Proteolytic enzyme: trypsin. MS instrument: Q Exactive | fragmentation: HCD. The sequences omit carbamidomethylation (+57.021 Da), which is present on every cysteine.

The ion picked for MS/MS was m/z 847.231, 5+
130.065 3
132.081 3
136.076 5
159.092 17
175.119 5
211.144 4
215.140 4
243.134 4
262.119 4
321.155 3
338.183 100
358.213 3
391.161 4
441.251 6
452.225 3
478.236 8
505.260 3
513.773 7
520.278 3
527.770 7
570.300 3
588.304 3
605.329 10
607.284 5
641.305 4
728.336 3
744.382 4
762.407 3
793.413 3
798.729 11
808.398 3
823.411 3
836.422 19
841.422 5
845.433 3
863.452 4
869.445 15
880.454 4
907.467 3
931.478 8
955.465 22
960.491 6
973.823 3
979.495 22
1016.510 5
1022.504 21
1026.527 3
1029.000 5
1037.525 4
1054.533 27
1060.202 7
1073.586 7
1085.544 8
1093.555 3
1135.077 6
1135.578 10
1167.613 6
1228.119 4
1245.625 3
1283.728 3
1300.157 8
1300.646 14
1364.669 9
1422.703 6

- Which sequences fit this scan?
  FNEIHSLNVLEGSWVLYELSNYRGRQYLLMPGDYR (99%)

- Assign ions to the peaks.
  m/z 136.076: Imm-Y
m/z 159.092: Imm-W
m/z 175.119: y1
m/z 215.140: internal EI-CO
m/z 243.134: internal EI
m/z 262.119: b2
m/z 321.155: b5²⁺
m/z 338.183: y2
m/z 358.213: internal LLM
m/z 391.161: b3
m/z 452.225: internal HSLN
m/z 478.236: b8²⁺
m/z 527.770: b9²⁺
m/z 607.284: y5
m/z 641.305: b5
m/z 728.336: b6
m/z 798.729: y19³⁺
m/z 823.411: b7-H2O
m/z 836.422: y20³⁺
m/z 841.422: b7
m/z 869.445: y21³⁺
m/z 931.478: y22³⁺
m/z 955.465: b8
m/z 960.491: y23³⁺
m/z 979.495: y24³⁺
m/z 1022.504: y25³⁺
m/z 1054.533: b9
m/z 1060.202: y26³⁺
m/z 1167.613: b10
m/z 1245.625: y20-NH3²⁺
m/z 1422.703: b13-H2O

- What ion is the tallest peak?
  At m/z 338.183 the ion is y2, which denotes the last 2 residues (YR), charge 1+.